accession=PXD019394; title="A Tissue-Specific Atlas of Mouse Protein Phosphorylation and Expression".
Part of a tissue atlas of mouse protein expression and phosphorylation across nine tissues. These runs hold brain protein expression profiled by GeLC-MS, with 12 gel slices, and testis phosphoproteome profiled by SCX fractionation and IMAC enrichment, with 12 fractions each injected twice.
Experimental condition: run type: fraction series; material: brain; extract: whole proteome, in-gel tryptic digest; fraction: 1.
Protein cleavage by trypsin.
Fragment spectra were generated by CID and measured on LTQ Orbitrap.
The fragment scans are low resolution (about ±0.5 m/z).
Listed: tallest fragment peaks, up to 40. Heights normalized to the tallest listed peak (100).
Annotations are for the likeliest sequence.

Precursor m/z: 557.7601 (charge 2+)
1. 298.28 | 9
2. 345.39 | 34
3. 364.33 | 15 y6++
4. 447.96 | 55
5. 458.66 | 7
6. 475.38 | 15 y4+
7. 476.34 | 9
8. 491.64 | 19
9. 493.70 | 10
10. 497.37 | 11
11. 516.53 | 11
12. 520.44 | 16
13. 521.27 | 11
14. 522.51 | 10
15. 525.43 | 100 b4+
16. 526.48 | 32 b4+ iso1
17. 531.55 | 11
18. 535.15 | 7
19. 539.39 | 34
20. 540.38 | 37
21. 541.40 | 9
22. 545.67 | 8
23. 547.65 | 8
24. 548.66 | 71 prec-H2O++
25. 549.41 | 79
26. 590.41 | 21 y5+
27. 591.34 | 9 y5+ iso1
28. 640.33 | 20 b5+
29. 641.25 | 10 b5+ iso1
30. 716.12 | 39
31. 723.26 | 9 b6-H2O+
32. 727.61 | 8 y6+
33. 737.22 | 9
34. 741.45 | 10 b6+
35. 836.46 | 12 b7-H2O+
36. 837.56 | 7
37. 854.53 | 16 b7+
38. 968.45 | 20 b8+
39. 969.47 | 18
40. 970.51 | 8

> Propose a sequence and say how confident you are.
[Gln->pyro-Glu]-QFEHDTLNK - 99%

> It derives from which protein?
FAT atypical cadherin 1 (Fat1, A0A1L1SQU7), residues 2165 to 2173.

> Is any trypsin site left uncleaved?
It has none.

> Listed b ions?
b4, b5, b6, b7 and b8.

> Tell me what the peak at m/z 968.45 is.
m/z 968.45 corresponds to b8+, i.e. the first 8 residues (QFEHDTLN), charge 1+.